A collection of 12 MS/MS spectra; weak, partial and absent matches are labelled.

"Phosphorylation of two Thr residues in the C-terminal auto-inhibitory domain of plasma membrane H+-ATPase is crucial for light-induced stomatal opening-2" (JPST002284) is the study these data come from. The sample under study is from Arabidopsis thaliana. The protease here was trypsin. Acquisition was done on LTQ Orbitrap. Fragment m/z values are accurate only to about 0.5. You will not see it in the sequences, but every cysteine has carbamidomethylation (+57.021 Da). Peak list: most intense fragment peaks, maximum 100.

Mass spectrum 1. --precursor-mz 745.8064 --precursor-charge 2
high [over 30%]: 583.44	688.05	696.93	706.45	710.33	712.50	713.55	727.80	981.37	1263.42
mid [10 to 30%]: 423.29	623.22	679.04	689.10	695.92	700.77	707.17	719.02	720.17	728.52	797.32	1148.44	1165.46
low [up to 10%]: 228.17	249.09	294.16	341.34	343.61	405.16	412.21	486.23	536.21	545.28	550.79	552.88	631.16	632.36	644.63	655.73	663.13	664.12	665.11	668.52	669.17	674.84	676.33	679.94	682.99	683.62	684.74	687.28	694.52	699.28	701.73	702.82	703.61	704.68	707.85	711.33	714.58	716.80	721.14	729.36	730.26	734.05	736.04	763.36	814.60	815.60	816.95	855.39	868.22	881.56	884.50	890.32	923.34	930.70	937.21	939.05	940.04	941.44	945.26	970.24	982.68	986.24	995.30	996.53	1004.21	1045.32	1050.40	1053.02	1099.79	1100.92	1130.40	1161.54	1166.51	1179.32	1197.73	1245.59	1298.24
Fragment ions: 228.17 b2; 294.16 y2; 405.16 y3-H2O; 412.21 b4-H3PO4; 423.29 y3; 536.21 y4; 583.44 y11-H3PO4²⁺; 623.22 y5; 632.36 y11²⁺; 696.93 p-H3PO4²⁺; 710.33 y6; 711.33 y6 M+1; 797.32 y7; 868.22 b8; 937.21 b9-H2O; 981.37 y9; 1130.40 y10-H2O; 1148.44 y10; 1165.46 y11-H3PO4; 1166.51 y11-H3PO4 M+1; 1179.32 b11-H2O; 1263.42 y11
Interpretation: NIDS(+79.97)PSSSSLEM(+15.99)K [near certain]
Precursor mass error: -1.7 ppm
Bond coverage: 9 of 12

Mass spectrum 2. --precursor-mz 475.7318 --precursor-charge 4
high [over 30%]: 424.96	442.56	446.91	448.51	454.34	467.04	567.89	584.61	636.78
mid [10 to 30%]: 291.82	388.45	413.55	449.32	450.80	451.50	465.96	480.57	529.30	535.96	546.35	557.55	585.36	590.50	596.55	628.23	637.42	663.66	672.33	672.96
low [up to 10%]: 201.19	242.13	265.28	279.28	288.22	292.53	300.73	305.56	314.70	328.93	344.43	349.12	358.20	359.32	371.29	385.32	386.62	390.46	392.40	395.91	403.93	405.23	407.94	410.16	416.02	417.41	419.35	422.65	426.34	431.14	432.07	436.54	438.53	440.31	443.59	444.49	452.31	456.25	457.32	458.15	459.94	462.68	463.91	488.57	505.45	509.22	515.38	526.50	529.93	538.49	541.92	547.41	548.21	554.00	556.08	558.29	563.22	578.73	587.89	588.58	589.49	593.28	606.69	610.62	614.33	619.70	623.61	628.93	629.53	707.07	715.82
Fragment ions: 242.13 b2; 288.22 y2; 388.45 y6²⁺; 424.96 y10³⁺; 448.51 y11³⁺; 451.50 p-H3PO4⁴⁺; 546.35 y4; 587.89 y10-H3PO4²⁺; 596.55 y15³⁺; 636.78 y10²⁺; 672.33 y11²⁺
Interpretation: LKDLSASQDS(+79.97)TKEELR [likely] or LKDLSAS(+79.97)QDSTKEELR [long shot] or LKDLSASQDST(+79.97)KEELR [long shot]
Too few site-determining ions to place the modification firmly.

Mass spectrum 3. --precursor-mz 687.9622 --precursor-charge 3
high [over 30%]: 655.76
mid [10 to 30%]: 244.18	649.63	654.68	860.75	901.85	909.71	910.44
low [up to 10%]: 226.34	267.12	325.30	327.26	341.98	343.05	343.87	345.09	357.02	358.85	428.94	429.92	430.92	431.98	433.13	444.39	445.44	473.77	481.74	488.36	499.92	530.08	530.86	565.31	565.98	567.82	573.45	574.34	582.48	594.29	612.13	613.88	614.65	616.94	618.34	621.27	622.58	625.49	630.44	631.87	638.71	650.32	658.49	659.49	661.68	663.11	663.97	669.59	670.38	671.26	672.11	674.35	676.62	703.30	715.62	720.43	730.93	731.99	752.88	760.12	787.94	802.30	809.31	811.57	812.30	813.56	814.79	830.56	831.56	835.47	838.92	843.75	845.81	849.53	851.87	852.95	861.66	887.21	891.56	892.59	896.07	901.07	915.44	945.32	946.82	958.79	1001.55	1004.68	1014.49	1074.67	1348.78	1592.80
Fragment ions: 244.18 y2; 343.05 y3; 488.36 b4; 565.31 b10-H3PO4²⁺; 567.82 y10-H3PO4²⁺; 616.94 y10²⁺; 625.49 y11-H3PO4²⁺; 655.76 p-H3PO4³⁺; 674.35 y11²⁺; 703.30 y6-NH3; 715.62 b6; 787.94 y13²⁺; 811.57 b14-H3PO4²⁺; 830.56 b7; 831.56 b7 M+1; 835.47 y7; 901.07 b15-H2O²⁺; 901.85 b15-NH3²⁺; 909.71 b16-H3PO4²⁺ or b15²⁺; 1014.49 b9-H3PO4
Interpretation: KPVYNLDDS(+79.97)DDDDFVPK [near certain]
Precursor mass error: +1.5 ppm
Bond coverage: 6 of 16

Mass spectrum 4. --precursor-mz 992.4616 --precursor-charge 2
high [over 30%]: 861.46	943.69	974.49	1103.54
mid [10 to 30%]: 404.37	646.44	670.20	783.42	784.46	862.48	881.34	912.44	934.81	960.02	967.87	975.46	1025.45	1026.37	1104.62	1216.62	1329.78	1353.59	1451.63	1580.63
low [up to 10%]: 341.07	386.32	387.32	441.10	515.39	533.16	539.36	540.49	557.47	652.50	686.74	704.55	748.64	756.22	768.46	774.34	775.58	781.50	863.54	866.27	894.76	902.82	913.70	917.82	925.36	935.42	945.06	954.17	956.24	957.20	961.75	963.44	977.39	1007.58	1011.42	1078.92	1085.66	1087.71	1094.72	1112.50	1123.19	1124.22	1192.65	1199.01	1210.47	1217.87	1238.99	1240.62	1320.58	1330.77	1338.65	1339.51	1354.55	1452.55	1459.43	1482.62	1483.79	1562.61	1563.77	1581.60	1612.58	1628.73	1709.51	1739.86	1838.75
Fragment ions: 341.07 b4-H3PO4; 404.37 y3; 533.16 y4; 646.44 y5; 670.20 b7-H3PO4; 774.34 y6; 783.42 b8-H3PO4; 861.46 y7; 862.48 y7 M+1; 881.34 b8; 912.44 b9-H3PO4; 943.69 p-H3PO4²⁺; 974.49 y8; 975.46 y8 M+1; 1025.45 b10-H3PO4; 1026.37 b10-H3PO4 M+1; 1103.54 y9; 1104.62 y9 M+1; 1112.50 b11-H3PO4; 1210.47 b11; 1216.62 y10; 1240.62 b12-H3PO4; 1320.58 b12-H2O; 1329.78 y11; 1330.77 y11 M+1; 1338.65 b12; 1339.51 b12 M+1; 1353.59 b13-H3PO4; 1354.55 b13-H3PO4 M+1; 1451.63 b13; 1452.55 b13 M+1; 1482.62 b14-H3PO4; 1483.79 b14-H3PO4 M+1; 1562.61 b14-H2O; 1563.77 b14-NH3; 1580.63 b14; 1581.60 b14 M+1; 1739.86 b16-H3PO4
Interpretation: GVS(+79.97)DSELLELSQLEEQK [likely] or GVSDS(+79.97)ELLELSQLEEQK [long shot]
Too few site-determining ions to place the modification firmly.

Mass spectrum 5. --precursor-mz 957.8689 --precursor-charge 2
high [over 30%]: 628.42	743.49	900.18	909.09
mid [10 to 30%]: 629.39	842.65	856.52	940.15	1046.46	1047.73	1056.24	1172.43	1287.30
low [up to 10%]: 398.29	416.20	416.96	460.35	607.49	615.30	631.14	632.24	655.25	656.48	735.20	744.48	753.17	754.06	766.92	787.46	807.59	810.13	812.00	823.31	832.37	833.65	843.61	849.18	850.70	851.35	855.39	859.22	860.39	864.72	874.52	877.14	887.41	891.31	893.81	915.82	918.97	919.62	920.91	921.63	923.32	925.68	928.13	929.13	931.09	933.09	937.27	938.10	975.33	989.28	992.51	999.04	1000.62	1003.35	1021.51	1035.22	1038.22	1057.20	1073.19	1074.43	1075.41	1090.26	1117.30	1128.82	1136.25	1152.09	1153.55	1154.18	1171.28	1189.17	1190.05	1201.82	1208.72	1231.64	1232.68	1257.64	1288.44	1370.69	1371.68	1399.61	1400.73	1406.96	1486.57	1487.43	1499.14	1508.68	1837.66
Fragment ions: 398.29 y3-H2O; 416.20 y3; 628.42 y5; 629.39 y5 M+1; 655.25 a6; 743.49 y6; 744.48 y6 M+1; 787.46 y13²⁺; 842.65 y7; 843.61 y7 M+1; 874.52 y15²⁺; 909.09 p-H3PO4²⁺; 975.33 b9-H3PO4; 1046.46 y9; 1056.24 b9-NH3; 1057.20 b9-NH3 M+1; 1073.19 b9; 1074.43 b10-H3PO4; 1075.41 b10-H3PO4 M+1; 1172.43 b10; 1232.68 y10; 1287.30 b11; 1288.44 b11 M+1; 1399.61 y11; 1400.73 y11 M+1; 1486.57 y12; 1487.43 y12 M+1
Interpretation: S(+79.97)SSSSS(+79.97)WGFVDPDLQR [toss-up] or SS(+79.97)SSSS(+79.97)WGFVDPDLQR [long shot] or S(+79.97)SSSS(+79.97)SWGFVDPDLQR [long shot] or SSS(+79.97)SSS(+79.97)WGFVDPDLQR [long shot]
Too few site-determining ions to place the modification firmly.

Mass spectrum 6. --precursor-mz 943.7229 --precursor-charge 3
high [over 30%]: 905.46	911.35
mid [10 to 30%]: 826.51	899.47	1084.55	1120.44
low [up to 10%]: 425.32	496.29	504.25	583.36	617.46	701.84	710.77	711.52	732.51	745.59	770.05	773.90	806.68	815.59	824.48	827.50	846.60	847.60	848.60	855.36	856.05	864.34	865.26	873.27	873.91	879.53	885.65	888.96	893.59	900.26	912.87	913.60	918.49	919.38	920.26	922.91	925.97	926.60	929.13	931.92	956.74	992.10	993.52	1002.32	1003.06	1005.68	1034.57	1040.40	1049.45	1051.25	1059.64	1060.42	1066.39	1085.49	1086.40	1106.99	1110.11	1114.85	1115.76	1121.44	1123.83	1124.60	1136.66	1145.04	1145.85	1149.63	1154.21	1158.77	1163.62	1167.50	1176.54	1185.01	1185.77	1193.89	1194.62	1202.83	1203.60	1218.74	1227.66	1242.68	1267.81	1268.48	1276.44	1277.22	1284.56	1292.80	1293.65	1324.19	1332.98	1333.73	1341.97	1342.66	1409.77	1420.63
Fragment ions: 425.32 y3; 496.29 y4; 504.25 b4; 583.36 y5; 617.46 b5; 711.52 y6; 732.51 b6; 745.59 b14-H3PO4²⁺; 773.90 b15-H3PO4²⁺; 824.48 b16-H3PO4²⁺; 826.51 y7; 827.50 y7 M+1; 847.60 b7; 848.60 b7 M+1; 888.96 b17-H3PO4²⁺; 911.35 p-H3PO4³⁺; 918.49 b8; 919.38 b8 M+1; 1005.68 b9; 1084.55 y9; 1085.49 y9 M+1; 1120.44 b10; 1121.44 b10 M+1; 1154.21 b22-H3PO4²⁺; 1227.66 b23-H3PO4²⁺; 1242.68 y11; 1276.44 b23²⁺; 1420.63 b13
Interpretation: RSFLLDDASDGNES(+79.97)GTEEDQSAFMK [very likely]
Precursor mass error: -0.5 ppm
Bond coverage: 16 of 24

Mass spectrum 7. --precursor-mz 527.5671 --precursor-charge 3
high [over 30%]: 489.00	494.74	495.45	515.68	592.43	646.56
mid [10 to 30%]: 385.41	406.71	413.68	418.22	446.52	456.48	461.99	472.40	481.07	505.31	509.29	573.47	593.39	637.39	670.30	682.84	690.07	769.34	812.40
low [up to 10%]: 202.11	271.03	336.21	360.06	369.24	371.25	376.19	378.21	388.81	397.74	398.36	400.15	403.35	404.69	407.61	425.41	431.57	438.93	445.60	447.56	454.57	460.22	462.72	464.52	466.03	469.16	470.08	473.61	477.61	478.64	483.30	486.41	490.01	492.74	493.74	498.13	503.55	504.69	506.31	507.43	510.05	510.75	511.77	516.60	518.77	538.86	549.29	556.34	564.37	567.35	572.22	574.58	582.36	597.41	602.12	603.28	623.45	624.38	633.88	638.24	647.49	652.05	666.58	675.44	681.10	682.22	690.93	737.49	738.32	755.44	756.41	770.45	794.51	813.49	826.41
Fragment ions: 385.41 b7²⁺; 397.74 y7-H2O²⁺; 406.71 y7²⁺; 413.68 b8²⁺; 418.22 y3; 446.52 b9-H3PO4²⁺; 456.48 y8²⁺; 486.41 b9-H2O²⁺; 494.74 p-H3PO4³⁺; 498.13 b4; 505.31 y4; 506.31 y4 M+1; 573.47 b11-H2O²⁺; 592.43 y5; 593.39 y5 M+1; 670.30 b6; 675.44 b12²⁺; 755.44 y6; 769.34 b7; 770.45 b7 M+1; 812.40 y7; 813.49 y7 M+1; 826.41 b8
Interpretation: SRSS(+79.97)TAVGYSSWGR [long shot] or SRS(+79.97)STAVGYSSWGR [long shot] or S(+79.97)RSSTAVGYSSWGR [long shot]
Too few site-determining ions to place the modification firmly.

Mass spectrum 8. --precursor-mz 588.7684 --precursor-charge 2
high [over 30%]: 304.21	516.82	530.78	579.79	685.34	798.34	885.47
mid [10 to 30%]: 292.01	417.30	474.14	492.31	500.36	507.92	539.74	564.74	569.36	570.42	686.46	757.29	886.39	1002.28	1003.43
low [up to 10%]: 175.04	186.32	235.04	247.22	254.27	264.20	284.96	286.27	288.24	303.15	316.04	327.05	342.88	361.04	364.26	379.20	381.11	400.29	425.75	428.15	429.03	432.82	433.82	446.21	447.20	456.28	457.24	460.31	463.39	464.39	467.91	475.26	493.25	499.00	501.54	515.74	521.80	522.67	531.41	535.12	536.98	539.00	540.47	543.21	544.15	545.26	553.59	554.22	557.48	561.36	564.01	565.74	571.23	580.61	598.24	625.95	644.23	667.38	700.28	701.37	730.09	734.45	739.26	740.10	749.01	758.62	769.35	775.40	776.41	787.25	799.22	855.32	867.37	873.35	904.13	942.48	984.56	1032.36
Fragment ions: 264.20 a3; 304.21 y2; 379.20 b4; 417.30 y3; 492.31 b5; 493.25 b5 M+1; 500.36 y4-H3PO4; 501.54 y4-H3PO4 M+1; 507.92 y8-H2O²⁺; 516.82 y8²⁺; 539.74 p-H3PO4²⁺; 561.36 b6-H2O; 579.79 p-H2O²⁺; 598.24 y4; 667.38 y5-H2O; 685.34 y5; 686.46 y5 M+1; 775.40 b8-H3PO4; 776.41 b8-H3PO4 M+1; 798.34 y6; 799.22 y6 M+1; 855.32 b8-H2O; 873.35 b8; 885.47 y7; 886.39 y7 M+1
Interpretation: SGFSLST(+79.97)IER [toss-up] or SGFSLS(+79.97)TIER [toss-up]
Too few site-determining ions to place the modification firmly.

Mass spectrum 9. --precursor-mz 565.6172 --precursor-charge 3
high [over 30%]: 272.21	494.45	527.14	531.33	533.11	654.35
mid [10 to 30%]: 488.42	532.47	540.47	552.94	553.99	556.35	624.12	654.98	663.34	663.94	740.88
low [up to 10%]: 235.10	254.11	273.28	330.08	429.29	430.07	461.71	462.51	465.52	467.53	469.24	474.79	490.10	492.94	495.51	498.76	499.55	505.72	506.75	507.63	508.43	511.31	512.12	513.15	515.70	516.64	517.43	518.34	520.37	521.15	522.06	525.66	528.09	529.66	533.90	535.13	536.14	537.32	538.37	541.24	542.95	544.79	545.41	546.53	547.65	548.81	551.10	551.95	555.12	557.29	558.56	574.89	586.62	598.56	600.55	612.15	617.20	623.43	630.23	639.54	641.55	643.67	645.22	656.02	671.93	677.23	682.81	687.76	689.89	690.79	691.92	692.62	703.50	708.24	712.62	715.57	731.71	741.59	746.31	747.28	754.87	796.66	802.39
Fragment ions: 272.21 y2; 494.45 y13³⁺; 533.11 p-H3PO4³⁺; 624.12 y11²⁺; 663.34 b13-H3PO4²⁺; 692.62 y12²⁺; 740.88 y13²⁺
Interpretation: ITPHSVPSPRPSS(+79.97)PR [likely] or ITPHSVPS(+79.97)PRPSSPR [long shot] or ITPHS(+79.97)VPSPRPSSPR [long shot]
Too few site-determining ions to place the modification firmly.

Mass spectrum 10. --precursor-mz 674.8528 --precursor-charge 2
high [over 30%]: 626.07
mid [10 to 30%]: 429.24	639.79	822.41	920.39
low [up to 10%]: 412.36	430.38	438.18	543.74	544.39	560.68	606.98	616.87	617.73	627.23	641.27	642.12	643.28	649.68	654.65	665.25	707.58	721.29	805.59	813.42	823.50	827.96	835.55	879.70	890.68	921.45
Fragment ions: 429.24 y4; 430.38 y4 M+1; 438.18 b4-H3PO4; 626.07 p-H3PO4²⁺; 813.42 y8; 822.41 b8-H3PO4; 823.50 b8-H3PO4 M+1; 920.39 b8; 921.45 b8 M+1
Interpretation: RVLS(+79.97)GLVDPNAK [very likely]
Precursor mass error: -0.1 ppm
Bond coverage: 2 of 11

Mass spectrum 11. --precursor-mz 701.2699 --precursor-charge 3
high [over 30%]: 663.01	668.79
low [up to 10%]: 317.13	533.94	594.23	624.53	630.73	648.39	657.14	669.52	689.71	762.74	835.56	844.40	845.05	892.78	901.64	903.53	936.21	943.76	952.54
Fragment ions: 317.13 y3-H3PO4; 594.23 y6-H3PO4; 624.53 b17-H3PO4³⁺; 648.39 b11²⁺; 657.14 b17³⁺; 668.79 p-H3PO4³⁺; 844.40 b15²⁺; 901.64 b16²⁺; 952.54 y16²⁺
Interpretation: VVKDHEDKDNDDGGYNS(+79.97)D [very likely]
Precursor mass error: -1.5 ppm
Bond coverage: 5 of 17

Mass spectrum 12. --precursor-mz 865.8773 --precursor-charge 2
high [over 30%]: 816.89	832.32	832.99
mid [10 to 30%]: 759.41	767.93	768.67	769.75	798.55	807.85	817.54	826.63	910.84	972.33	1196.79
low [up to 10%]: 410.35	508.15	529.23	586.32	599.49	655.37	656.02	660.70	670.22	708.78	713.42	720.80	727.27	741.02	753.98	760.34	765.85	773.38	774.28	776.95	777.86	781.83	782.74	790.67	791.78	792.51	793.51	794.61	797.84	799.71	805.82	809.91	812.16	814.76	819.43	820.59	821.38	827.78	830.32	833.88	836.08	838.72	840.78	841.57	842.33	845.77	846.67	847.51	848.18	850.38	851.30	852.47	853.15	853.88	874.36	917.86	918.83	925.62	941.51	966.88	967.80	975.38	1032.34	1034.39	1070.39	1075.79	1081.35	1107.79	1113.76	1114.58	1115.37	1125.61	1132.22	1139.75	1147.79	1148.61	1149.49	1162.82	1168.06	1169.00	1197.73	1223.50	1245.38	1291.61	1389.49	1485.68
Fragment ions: 410.35 y4-H3PO4; 508.15 y4; 599.49 b5; 759.41 b6; 760.34 b6 M+1; 816.89 p-H3PO4²⁺; 874.36 y8-H3PO4; 972.33 y8; 1034.39 y9-H3PO4; 1115.37 y9-NH3; 1125.61 b10-H3PO4; 1223.50 b10; 1245.38 y10; 1389.49 b12-H3PO4
Interpretation: VKEELCPS(+79.97)SLPS(+79.97)PK [likely] or VKEELCPSS(+79.97)LPS(+79.97)PK [long shot]
Too few site-determining ions to place the modification firmly.